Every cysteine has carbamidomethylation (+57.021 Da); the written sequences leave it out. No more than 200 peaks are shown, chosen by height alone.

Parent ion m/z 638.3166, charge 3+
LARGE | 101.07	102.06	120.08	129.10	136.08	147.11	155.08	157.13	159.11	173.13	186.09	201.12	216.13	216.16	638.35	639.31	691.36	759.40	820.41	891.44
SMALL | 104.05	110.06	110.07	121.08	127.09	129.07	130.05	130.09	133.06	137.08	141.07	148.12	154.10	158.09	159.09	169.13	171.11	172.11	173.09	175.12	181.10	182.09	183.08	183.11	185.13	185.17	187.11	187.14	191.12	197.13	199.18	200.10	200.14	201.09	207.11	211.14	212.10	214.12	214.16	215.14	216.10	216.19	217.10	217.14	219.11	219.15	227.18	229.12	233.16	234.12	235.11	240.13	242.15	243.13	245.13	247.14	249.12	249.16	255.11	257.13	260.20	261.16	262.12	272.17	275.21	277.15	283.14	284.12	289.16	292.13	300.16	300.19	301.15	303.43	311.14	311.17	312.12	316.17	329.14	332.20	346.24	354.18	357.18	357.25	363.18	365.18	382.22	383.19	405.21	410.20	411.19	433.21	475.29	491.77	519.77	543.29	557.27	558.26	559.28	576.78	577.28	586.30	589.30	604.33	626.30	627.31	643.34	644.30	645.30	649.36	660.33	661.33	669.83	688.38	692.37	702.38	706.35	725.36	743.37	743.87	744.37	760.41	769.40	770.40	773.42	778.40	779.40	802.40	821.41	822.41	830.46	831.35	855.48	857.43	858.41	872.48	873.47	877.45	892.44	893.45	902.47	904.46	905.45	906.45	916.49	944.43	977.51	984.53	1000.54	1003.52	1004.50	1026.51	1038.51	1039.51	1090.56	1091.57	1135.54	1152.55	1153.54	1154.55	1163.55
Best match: QAEVFSVNFAESEEAKK
Probability: 99%
Molecular formula: C84H129N21O30
Theoretical neutral mass: 1911.9214 Da
Error: +3.4 ppm
Share of listed intensity explained: 35%
Bond coverage: 14 of 16
Observed mass: 1911.928 Da
Specificity: one end was not made by the enzyme
Stretches of unproven order: Q1-A2, S6-V7
Peaks accounted for: [(120.08, "immonium F"), (891.44, "y8"), (129.10, "y1-H2O"), (147.11, "y1"), (820.41, "y7"), (101.07, "a1"), (102.06, "immonium E"), (691.36, "y6"), (645.30, "b6-NH3"), (1038.51, "y9"), (130.09, "y1-NH3"), (644.30, "b6-H2O"), (172.11, "a2"), (312.12, "b3-NH3"), (743.37, "y13^2"), (1152.55, "y10"), (183.08, "b2-NH3"), (200.10, "b2"), (1039.51, "y9 isotope"), (329.14, "b3"), (857.43, "y15^2"), (557.27, "b5-H2O"), (411.19, "b4-NH3"), (821.41, "y7 isotope"), (275.21, "y2"), (410.20, "b4-H2O"), (301.15, "a3"), (858.41, "b8-NH3"), (475.29, "y4"), (311.14, "b3-H2O"), (692.37, "y6 isotope"), (346.24, "y3"), (744.37, "y13^2 2nd isotope"), (669.83, "y12^2"), (802.40, "y7-H2O"), (604.33, "y5"), (121.08, "immonium F isotope"), (300.16, "int(AEV)"), (822.41, "y7 2nd isotope"), (182.09, "b2-H2O"), (743.87, "y13^2 isotope"), (576.78, "y10^2"), (1135.54, "y10-NH3"), (577.28, "y10^2 isotope"), (558.26, "b5-NH3"), (148.12, "y1 isotope")]

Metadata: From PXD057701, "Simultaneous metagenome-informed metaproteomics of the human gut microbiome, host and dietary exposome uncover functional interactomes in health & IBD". The study covers Homo sapiens and Mus musculus. Peptides were produced with trypsin as the protease. Fragmentation was carried out by HCD.